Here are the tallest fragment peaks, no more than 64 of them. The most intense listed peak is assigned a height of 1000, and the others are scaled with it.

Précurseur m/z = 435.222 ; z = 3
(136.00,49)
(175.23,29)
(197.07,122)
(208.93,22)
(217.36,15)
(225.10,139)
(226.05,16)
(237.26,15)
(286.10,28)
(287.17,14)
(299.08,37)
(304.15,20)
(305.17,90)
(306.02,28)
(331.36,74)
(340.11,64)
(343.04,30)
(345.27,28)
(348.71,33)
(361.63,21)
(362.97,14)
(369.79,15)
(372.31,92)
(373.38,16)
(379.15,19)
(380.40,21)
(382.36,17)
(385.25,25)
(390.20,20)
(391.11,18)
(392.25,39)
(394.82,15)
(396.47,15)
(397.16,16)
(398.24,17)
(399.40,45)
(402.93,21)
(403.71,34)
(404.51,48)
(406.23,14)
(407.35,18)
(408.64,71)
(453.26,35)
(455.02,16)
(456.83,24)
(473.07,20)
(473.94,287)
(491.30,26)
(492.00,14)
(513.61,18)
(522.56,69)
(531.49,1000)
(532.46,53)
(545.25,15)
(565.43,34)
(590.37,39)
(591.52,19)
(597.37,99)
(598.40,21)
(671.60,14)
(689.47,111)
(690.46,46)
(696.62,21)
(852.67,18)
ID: ELDLHVYEGTK
Conf.: 99%
Formula: C58H90N14O20; Explained intensity: 55%; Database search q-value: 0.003; From protein: Polymeric immunoglobulin receptor (PIGR, A0A8V1ACV0); Location: 253-263; Neutral mass: 1302.644 Da
Ions assigned: 136.00 is imm Y | 225.10 is b2-H2O | 299.08 is y5^2 | 305.17 is y3 | 453.26 is b4-H2O | 473.94 is y8^2 | 531.49 is y9^2 | 597.37 is y5 | 598.40 is y5 iso1 | 689.47 is b6-H2O | 690.46 is b6-H2O iso1

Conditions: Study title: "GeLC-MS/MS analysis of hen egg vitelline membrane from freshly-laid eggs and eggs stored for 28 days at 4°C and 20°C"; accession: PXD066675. Organism of origin: Gallus gallus. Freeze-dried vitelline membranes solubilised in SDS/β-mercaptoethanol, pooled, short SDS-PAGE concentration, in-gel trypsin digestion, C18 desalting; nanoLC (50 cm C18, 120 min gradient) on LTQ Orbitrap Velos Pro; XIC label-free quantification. Experimental condition: strain: Lohmann Tradition laying hens; material: egg vitelline membrane; time: 28 days storage; treatment: storage at 20 °C. Protein digestion was performed with trypsin. Instrument of acquisition: LTQ Orbitrap Velos. MS2 resolution: low (0.5 m/z tolerance).